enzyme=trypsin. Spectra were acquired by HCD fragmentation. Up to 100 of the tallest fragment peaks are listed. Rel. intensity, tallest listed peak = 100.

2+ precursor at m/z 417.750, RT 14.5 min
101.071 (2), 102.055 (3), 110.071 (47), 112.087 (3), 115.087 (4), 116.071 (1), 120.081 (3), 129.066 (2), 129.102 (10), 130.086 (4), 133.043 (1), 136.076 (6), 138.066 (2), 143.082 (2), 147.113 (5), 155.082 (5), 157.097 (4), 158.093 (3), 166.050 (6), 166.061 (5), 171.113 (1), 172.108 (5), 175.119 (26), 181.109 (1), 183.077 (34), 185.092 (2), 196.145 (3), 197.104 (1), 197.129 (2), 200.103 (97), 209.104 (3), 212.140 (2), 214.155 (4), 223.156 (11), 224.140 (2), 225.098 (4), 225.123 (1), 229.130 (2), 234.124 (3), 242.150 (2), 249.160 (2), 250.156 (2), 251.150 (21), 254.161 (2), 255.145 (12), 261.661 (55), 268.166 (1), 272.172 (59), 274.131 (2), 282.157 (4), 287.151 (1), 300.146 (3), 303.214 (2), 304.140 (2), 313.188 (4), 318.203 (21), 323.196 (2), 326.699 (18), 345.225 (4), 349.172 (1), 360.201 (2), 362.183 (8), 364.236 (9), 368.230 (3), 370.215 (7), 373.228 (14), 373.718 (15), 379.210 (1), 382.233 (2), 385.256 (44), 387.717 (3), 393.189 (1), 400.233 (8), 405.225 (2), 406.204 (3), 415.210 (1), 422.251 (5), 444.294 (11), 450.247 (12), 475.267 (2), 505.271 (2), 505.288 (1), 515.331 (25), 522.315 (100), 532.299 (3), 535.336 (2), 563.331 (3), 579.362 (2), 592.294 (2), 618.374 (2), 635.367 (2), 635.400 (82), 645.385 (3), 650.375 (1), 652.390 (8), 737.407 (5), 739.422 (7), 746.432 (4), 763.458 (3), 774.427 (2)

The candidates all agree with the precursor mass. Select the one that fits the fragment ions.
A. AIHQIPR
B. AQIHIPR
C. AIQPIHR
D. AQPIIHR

Best fit: B
Count the b and y ions that match: 8 for A, 13 for B, 7 for C and 6 for D.

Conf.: confident, 99%
Peaks accounted for: 101.07 immonium Q, 110.07 immonium H, 112.09 immonium R-17, 158.09 y1-17, 172.11 a2, 175.12 y1, 183.08 b2-17, 200.10 b2, 214.16 internal QI-28, 223.16 internal IH-28, 242.15 internal QI, 251.15 internal IH, 254.16 y2-18, 255.15 y2-17, 261.66 y4^2, 272.17 y2, 313.19 b3, 318.20 y5^2, 364.24 internal IHI, 368.23 y3-17, 373.72 y6-17^2, 379.21 internal QIH, 382.23 y6^2, 385.26 y3, 422.25 a4, 450.25 b4, 505.29 y4-17, 522.32 y4, 535.34 a5, 563.33 b5, 618.37 y5-17, 635.40 y5, 746.43 y6-17, 763.46 y6